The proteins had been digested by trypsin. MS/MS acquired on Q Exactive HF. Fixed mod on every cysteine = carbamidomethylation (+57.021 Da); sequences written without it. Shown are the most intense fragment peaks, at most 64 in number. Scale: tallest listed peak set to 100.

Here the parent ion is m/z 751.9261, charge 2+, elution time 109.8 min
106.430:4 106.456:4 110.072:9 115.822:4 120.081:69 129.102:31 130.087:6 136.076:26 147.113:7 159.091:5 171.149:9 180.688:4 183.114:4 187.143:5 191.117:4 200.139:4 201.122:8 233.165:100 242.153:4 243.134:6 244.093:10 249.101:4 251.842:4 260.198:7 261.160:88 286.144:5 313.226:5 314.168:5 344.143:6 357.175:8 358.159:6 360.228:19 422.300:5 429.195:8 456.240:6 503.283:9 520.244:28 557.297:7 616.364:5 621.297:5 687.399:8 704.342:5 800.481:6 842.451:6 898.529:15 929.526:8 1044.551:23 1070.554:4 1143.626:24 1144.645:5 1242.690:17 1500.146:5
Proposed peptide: FIVVDELALNEIK (near certain, 99%)
PTMs: none; Formula: C70H115N15O21; Intensity explained: 70%; Backbone bonds with an ion: 10 of 12
Interpreted peaks:
106.430 4 unknown
106.456 4 unknown
110.072 9 unknown
115.822 4 unknown
120.081 69 imm F
129.102 31 y1-H2O
130.087 6 y1-NH3
136.076 26 unknown
147.113 7 y1
159.091 5 unknown
171.149 9 unknown
180.688 4 unknown
183.114 4 unknown
187.143 5 unknown
191.117 4 unknown
200.139 4 unknown
201.122 8 unknown
233.165 100 a2
242.153 4 unknown
243.134 6 int(EL)
244.093 10 int(NE)
249.101 4 unknown
251.842 4 unknown
260.198 7 y2
261.160 88 b2
286.144 5 unknown
313.226 5 unknown
314.168 5 int(VVD)
344.143 6 int(VDE)
357.175 8 int(LNE)
358.159 6 int(DEL)
360.228 19 b3
422.300 5 unknown
429.195 8 int(DELA)
456.240 6 unknown
503.283 9 y4
520.244 28 unknown
557.297 7 unknown
616.364 5 y5
621.297 5 unknown
687.399 8 y6
704.342 5 unknown
800.481 6 y7
842.451 6 unknown
898.529 15 unknown
929.526 8 y8
1044.551 23 y9
1070.554 4 unknown
1143.626 24 y10
1144.645 5 unknown
1242.690 17 y11
1500.146 5 unknown